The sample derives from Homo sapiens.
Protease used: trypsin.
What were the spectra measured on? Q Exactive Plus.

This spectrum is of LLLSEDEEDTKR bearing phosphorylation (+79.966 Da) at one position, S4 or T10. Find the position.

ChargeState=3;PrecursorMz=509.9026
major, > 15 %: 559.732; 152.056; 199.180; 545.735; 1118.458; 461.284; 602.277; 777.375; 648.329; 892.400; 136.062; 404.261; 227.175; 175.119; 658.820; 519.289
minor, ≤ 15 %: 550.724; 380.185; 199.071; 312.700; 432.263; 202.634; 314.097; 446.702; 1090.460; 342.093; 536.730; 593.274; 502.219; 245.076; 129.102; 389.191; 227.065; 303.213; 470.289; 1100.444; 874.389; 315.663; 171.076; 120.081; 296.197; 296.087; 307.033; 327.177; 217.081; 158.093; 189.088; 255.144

The location is S4: LLLS(+79.97)EDEEDTKR. Fits S4, not T10: y5 at 648.329, y6 at 777.375 and y7 at 892.400.

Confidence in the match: 99%
Fragment assignments:
y1 175.119
y2 303.213
y3 404.261
y3^2 202.634
y4 519.289
y5 648.329
y6 777.375
y6^2 389.191
y7 892.400
y7^2 446.702
b2 227.175
y1-NH3 158.093
y5-H2O^2 315.663
y6-H2O^2 380.185
y7-H2O 874.389
y8-H2O^2 502.219
y9-H3PO4 1090.460
y9-H3PO4^2 545.735
y10-H3PO4^2 602.277
y11-H3PO4^2 658.820
a2 199.180
int(DT-CO) 189.088
int(DT-H2O) 199.071
int(DT) 217.081
int(ED-H2O) 227.065
int(ED) 245.076